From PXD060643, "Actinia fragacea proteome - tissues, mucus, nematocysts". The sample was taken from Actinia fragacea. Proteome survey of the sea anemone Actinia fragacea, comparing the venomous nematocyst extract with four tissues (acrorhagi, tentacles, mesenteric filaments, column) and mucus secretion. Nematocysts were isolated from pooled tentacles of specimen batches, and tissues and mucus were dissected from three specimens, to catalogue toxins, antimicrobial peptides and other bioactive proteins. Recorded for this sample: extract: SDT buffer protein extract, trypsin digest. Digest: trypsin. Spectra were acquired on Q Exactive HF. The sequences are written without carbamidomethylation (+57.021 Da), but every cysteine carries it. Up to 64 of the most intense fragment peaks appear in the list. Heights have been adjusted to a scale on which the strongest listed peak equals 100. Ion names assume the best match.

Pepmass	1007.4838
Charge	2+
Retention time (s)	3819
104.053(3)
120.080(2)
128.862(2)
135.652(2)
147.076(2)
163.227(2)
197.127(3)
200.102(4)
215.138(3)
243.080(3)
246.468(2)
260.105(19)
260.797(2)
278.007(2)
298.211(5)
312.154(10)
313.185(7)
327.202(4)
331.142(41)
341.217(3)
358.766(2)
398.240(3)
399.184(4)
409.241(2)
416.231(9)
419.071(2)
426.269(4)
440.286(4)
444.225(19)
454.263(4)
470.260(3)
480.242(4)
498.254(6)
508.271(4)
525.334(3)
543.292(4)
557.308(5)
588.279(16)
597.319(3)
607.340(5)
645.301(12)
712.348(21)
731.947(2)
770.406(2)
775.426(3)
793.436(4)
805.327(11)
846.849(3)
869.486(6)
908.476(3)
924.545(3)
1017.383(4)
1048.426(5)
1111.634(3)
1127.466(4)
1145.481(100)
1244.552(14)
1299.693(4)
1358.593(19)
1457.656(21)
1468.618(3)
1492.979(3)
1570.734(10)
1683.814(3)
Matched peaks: {"imm. M": 104.053, "int(VP)": 197.127, "int(QA)": 200.102, "b2-NH3": 243.080, "b2": 260.105, "int(AII)": 298.211, "int(QAI)": 313.185, "int(IVN)": 327.202, "b3": 331.142, "a4": 416.231, "int(QAII)": 426.269, "int(IIVN)": 440.286, "b4": 444.225, "b5": 557.308, "y5": 588.279, "y6": 645.301, "y7": 805.327, "b8": 869.486, "y9": 1048.426, "y10-H2O": 1127.466, "y10": 1145.481, "y11": 1244.552, "y12": 1358.593, "y13": 1457.656, "y14": 1570.734, "y15": 1683.814}
Best hit: MQAIIVNVPGWCGPPSCK (confidence 99%)
Elemental formula: C88H140N24O24S3 | Calculated mass: 2012.9634 Da | Precursor error: -5.2 ppm | Intensity explained: 72% | From protein: Equistatin (LOC116298417, A0A6P8I4D9) | Position in protein: 92-109 | Observed mass: 2012.953 Da | Cleavage: one end was not made by the enzyme